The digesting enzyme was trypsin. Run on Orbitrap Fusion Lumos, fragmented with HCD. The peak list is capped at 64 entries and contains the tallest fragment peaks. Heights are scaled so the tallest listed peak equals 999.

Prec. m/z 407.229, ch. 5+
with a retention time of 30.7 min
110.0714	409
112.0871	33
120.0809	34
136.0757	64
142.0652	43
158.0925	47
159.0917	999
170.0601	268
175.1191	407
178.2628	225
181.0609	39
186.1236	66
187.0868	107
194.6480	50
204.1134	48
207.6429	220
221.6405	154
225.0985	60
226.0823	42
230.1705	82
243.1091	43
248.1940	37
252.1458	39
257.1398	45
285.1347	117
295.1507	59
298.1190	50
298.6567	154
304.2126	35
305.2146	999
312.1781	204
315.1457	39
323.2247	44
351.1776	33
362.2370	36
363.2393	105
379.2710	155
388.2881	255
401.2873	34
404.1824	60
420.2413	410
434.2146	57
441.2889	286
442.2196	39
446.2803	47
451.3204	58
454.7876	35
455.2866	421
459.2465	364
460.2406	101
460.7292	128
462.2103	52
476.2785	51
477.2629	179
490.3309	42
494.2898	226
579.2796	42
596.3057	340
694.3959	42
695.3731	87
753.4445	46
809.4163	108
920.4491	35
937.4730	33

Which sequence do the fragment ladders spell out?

Precursor (5+) at m/z 407.229: neutral mass 2031.109 Da.

The y ions, taken from the C-terminus, build up from water plus a proton (19.018):
y1 175.1191: +156.1013 = R
y2 312.1781: +137.0590 = H
y3 459.2465: +147.0684 = F
y4 596.3057: +137.0592 = H
y5 695.3731: +99.0674 = V
y6 809.4163: +114.0432 = N
y7 937.4730: +128.0567 = Q
End of the y ladder to MH+: 1094.64 = an unassigned stretch

With a proton (1.007) as the starting point, the b ladder from the N-terminus reads:
b1 420.2413: +419.2340 = D with the terminal +304.21
b2 477.2629: +57.0216 = G

Across the two ladders, b 477.2629 to the complement of y 937.4730: 618.39 = a gap, perhaps K(+304.21) + W

Partial sequence: (+304.21)-DG[618.39]QNVHFHR.

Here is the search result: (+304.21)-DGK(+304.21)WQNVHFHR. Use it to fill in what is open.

618.39: K(+304.21)W, 618.381 by calculation
Peptide mass: 2031.105 Da (calculated).

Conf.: 0.99
Annotation: cleaved tag at 305.2146; immonium W at 159.0917; b3 2+ at 455.2866; b1 at 420.2413; immonium H at 110.0714; y1 at 175.1191; y3 at 459.2465; y4 at 596.3057; y2 at 312.1781; b2 at 477.2629; y4 2+ at 298.6567; y7-NH3 2+ at 460.7292; internal HF at 285.1347; y6 at 809.4163; y5 at 695.3731; y2-NH3 at 295.1507; y1-NH3 at 158.0925; b3-H2O 2+ at 446.2803; internal HF-CO at 257.1398; internal QN at 243.1091; y4-NH3 at 579.2796; internal GK(+304.21) at 490.3309; internal WQ at 315.1457; y3-NH3 at 442.2196; y7-NH3 at 920.4491; immonium F at 120.0809; immonium R-NH3 at 112.0871; internal NVH at 351.1776; y7 at 937.4730